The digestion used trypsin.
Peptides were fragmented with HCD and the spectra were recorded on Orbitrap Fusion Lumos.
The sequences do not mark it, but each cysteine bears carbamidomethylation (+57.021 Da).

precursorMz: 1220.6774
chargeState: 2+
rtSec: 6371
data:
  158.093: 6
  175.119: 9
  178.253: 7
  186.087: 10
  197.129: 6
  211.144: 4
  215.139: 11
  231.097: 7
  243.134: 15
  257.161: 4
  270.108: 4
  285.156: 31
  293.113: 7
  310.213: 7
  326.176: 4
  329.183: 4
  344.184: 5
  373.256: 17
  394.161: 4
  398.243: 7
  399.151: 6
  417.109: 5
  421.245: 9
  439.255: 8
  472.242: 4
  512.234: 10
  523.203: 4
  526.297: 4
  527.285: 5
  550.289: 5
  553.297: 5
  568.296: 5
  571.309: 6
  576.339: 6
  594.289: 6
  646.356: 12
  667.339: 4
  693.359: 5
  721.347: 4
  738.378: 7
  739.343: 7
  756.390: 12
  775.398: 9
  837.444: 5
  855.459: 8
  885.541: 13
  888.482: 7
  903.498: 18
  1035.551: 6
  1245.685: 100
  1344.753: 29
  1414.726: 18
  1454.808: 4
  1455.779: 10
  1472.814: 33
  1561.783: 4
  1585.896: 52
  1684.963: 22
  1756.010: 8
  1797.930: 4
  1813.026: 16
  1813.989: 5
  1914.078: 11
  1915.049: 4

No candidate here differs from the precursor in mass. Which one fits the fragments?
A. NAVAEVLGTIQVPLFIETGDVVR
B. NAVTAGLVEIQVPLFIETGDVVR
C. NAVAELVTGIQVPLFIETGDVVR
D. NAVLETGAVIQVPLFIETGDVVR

D, i.e. NAVLETGAVIQVPLFIETGDVVR. b and y ions matched in the spectrum: 13 for A, 14 for B, 13 for C and 20 for D.

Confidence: high
Matched peaks:
ion	m/z
a2	158.093
y1	175.119
b2	186.087
int VP	197.129
int PL	211.144
int LE-CO	215.139
int ET	231.097
int LE	243.134
a3	257.161
b3	285.156
int VPL	310.213
int TGAV	329.183
int LET	344.184
y3	373.256
b4	398.243
b5	527.285
y6	646.356
b7-H2O	667.339
b8-H2O	738.378
b8	756.390
y7	775.398
b9-H2O	837.444
b9	855.459
y8	888.482
y9	1035.551
y11	1245.685
y12	1344.753
y13-H2O	1454.808
y13-NH3	1455.779
y13	1472.814
y14	1585.896
y15	1684.963
y16	1756.010
y17	1813.026
y18	1914.078